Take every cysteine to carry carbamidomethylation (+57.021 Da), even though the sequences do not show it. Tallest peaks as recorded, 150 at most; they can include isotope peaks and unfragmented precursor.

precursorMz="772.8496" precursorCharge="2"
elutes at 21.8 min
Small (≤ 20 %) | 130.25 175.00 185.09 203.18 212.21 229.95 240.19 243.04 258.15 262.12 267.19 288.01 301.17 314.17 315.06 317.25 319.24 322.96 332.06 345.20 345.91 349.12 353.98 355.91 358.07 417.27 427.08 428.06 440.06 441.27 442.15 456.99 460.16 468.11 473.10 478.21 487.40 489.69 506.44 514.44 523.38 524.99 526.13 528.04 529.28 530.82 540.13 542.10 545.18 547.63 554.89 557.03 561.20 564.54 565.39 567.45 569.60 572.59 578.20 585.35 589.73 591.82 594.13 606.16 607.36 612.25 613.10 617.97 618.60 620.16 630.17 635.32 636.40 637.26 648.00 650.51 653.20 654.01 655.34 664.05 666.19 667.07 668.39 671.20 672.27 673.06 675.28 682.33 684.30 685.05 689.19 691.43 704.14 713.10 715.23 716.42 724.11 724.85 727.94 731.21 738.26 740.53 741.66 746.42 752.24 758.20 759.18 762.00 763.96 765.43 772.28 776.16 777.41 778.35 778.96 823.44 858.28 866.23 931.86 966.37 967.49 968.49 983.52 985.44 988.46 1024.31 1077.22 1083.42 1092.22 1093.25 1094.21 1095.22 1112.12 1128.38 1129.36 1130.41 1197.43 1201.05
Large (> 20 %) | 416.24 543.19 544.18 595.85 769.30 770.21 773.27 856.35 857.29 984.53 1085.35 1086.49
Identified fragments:
262.12  y2
319.24  y3
416.24  y4
672.27  y6
769.30  y7
856.35  y8
984.53  y9
1085.35  y10
715.23  y13(2+)
332.06  b3
460.16  b4
561.20  b5
689.19  b6
776.16  b7
1129.36  b10
966.37  y9-H2O
185.09  b2-H2O
314.17  b3-H2O
671.20  b6-H2O
758.20  b7-H2O
759.18  b7-NH3
175.00  y1 or a2
543.19  b5-H2O or y10(2+)
544.18  y5 or b5-NH3
763.96  parent-H2O(2+)
417.27  y4 isotope
770.21  y7 isotope
857.29  y8 isotope
985.44  y9 isotope
1086.49  y10 isotope
Top hit: DSEQTQSPQQPGSR
ID confidence: 99%
Molecular formula: C60H97N21O27
Calculated mass: 1543.6863 Da
Error: -1.1 ppm
Share of listed intensity explained: 48%
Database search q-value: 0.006
Precursor neutral mass: 1543.685 Da

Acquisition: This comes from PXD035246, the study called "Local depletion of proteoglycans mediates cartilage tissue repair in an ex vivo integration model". Sample: Sus scrofa domesticus. Porcine articular cartilage explants were injured (cut) or left uninjured and cultured to study how damaged cartilage surfaces integrate. Newly synthesized proteins were labelled by pulsed SILAC (heavy arginine and lysine for 7 days after a light pre-culture) and the integration tissue was analysed by proteomics. Explants homogenized in Tris with inhibitors, reduced with DTT, alkylated with iodoacetamide, GuHCl resuspension, trypsin digestion, C18 SPE; nanoLC on 50 cm EASY-Spray C18, 60 min gradient, Orbitrap Fusion Lumos DDA with CID ion-trap MS2. Sample conditions: material: articular cartilage explant; medium: SILAC DMEM with 10% dialyzed FBS, heavy arginine and lysine. enzyme=trypsin. Instrument: Orbitrap Fusion Lumos (fragmentation by HCD). The fragment scans are low resolution (about ±0.5 m/z).